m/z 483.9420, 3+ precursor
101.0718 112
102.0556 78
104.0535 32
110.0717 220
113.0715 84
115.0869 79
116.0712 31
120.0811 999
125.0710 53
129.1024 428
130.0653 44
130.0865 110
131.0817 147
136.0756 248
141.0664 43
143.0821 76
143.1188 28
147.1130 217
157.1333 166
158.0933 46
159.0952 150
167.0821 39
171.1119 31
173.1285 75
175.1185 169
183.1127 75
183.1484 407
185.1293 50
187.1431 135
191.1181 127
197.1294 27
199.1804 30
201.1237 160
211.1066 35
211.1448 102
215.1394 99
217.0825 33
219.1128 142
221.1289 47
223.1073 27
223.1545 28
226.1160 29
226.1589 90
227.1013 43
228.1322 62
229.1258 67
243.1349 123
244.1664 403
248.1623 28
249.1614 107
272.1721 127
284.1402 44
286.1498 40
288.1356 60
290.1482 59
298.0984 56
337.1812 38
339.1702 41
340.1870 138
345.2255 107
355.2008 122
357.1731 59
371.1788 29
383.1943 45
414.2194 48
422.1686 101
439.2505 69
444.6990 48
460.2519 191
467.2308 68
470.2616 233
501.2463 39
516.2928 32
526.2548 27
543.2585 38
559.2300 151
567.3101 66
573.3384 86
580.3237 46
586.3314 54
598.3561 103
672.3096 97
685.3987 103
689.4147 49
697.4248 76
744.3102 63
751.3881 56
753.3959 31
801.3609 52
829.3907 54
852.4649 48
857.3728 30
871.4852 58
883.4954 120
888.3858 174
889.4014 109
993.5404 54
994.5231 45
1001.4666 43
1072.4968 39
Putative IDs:
* PIEVQWVKPEPK (0.99)
Theoretical neutral mass: 1448.8028 Da
Backbone bonds with an ion: 9 of 11
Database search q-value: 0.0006
From protein: Ribosome biogenesis protein BRX1 homolog (Brix1, Q4QQT6)
Position in protein: 314-325
Species: Rattus norvegicus
Ion assignments:
immonium Q 101.07
immonium E 102.06
y1-H2O 129.10
y1-NH3 130.09
y1 147.11
a2 183.15
b2 211.14
y2 244.17
b3 340.19
y3-H2O 355.20
b4 439.25
y4 470.26
internal EVQW 543.26
b5 567.31
y5 598.36
y6 697.42
b6 753.40
b7 852.46
y7 883.50
y8-H2O 993.54
y8-NH3 994.52

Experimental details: In terms of species, the sample is from Rattus norvegicus. Recorded for this sample: material: primary hippocampal neurons, immunoprecipitate; time: 10 days in vitro. The digesting enzyme was trypsin. The mass spectrometer used for acquisition was Q Exactive HF-X. Fragment m/z values are singly charged equivalents where a charge could be assigned, and as recorded otherwise.